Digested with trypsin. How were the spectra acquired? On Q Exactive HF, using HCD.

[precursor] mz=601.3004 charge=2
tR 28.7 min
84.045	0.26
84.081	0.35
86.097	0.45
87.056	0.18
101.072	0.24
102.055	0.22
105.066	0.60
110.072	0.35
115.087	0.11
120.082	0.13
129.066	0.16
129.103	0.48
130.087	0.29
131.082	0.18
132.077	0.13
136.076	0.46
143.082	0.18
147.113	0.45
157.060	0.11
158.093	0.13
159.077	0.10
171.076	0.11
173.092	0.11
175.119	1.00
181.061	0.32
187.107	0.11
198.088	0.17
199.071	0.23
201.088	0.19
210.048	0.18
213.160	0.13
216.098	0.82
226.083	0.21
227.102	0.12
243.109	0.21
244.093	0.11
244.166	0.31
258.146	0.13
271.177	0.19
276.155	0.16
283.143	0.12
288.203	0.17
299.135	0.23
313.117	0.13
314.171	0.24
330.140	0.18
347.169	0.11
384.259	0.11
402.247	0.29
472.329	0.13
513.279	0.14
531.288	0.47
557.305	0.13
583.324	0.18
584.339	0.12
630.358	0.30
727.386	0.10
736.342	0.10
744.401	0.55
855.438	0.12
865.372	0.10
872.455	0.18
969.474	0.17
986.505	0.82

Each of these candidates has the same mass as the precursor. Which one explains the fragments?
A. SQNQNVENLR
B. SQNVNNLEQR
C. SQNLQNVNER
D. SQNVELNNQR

The peptide is SQNQNVENLR (A). The matched b and y ions number 10 for A, 5 for B, 5 for C and 5 for D.

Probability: 99%
Assignments: 175.119 is y1 +R, 288.203 is y2 +L, 402.247 is y3 +N, 531.288 is y4 +E, 630.358 is y5 +V, 744.401 is y6 +N, 872.455 is y7 +Q, 986.505 is y8 +N, 216.098 is b2 +SQ, 330.140 is b3 +N, 158.093 is y1-NH3, 271.177 is y2-NH3, 513.279 is y4-H2O, 855.438 is y7-NH3, 969.474 is y8-NH3, 198.088 is b2-H2O, 199.071 is b2-NH3, 313.117 is b3-NH3, 226.083 is EN-H2O internal, 243.109 is QN internal, 244.093 is EN internal, 84.045 is Imm-E-H2O, 86.097 is Imm-L/I, 87.056 is Imm-N, 101.072 is Imm-Q, 102.055 is Imm-E